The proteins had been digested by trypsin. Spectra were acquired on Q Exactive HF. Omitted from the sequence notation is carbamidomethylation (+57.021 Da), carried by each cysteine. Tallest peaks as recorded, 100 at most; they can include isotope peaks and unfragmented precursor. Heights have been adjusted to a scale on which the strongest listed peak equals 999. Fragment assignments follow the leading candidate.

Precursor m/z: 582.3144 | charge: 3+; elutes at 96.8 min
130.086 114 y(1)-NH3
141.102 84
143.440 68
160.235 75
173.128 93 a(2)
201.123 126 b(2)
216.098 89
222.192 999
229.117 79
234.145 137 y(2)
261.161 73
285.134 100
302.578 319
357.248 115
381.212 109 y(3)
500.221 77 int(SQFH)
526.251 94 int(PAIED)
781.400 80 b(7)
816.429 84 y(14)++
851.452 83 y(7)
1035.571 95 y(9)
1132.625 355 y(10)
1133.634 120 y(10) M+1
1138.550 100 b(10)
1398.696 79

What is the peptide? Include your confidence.
LSQFHPAIEDLLFSK
Reliability: 0.99

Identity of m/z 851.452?
The annotation at m/z 851.452 is y(7), which stands for the last 7 residues (EDLLFSK), charge 1+.

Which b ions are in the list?
b2, b7 and b10.

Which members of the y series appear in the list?
y2, y3, y7, y9, y10 and y14.

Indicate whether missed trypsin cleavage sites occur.
Zero.